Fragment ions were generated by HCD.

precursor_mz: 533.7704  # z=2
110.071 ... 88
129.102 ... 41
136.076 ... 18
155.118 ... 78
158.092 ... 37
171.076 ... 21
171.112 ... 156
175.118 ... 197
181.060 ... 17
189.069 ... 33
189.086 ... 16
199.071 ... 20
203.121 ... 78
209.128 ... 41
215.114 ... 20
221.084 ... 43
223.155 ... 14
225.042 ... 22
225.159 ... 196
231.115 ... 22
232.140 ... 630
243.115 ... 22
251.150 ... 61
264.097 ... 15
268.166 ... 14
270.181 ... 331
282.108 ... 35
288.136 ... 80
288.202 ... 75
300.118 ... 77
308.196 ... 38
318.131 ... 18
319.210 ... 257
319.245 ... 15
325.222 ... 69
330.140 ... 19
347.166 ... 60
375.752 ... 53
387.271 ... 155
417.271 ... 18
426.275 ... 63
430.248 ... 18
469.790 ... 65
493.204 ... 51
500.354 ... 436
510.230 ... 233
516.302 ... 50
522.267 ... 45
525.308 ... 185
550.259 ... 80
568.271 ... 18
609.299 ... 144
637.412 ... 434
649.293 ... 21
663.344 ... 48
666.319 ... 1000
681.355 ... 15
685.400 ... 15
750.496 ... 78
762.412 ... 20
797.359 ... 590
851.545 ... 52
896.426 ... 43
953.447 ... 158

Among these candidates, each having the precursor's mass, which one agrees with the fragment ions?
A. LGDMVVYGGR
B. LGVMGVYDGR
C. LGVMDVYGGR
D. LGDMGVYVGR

LGVMGVYDGR, choice B.

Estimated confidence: 99%
Fragment annotation: 175.12 y1, 232.14 y2, 347.17 y3, 510.23 y4, 609.30 y5, 666.32 y6, 797.36 y7, 896.43 y8, 953.45 y9, 171.11 b2, 270.18 b3, 158.09 y1-NH3, 215.11 y2-NH3, 330.14 y3-NH3, 493.20 y4-NH3, 649.29 y6-NH3, 189.07 internal MG, 203.12 internal VM-CO, 231.12 internal VM, 288.14 internal GVM, 136.08 imm Y